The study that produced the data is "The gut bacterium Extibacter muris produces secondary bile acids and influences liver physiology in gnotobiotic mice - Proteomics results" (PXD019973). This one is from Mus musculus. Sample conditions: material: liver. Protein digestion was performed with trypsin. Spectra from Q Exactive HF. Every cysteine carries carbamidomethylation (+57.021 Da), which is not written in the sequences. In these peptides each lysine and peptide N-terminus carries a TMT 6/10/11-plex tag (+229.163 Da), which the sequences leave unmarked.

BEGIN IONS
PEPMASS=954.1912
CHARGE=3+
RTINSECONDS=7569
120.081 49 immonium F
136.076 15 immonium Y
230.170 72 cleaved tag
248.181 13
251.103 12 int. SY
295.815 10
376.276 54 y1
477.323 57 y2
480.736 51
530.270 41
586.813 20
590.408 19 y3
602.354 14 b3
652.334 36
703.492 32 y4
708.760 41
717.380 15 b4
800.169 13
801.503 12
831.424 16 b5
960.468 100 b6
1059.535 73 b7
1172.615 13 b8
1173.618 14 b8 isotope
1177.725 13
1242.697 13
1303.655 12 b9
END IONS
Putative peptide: QLMDNEVLMAFTSYATIILTK, very strong, 99%
Chemical formula: C124[13C]8H216N26[15N]2O37S2 | Monoisotopic mass: 2859.5532 Da | Explained intensity: 68% | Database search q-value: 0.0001 | Organism: Mus musculus | Neutral mass: 2859.552 Da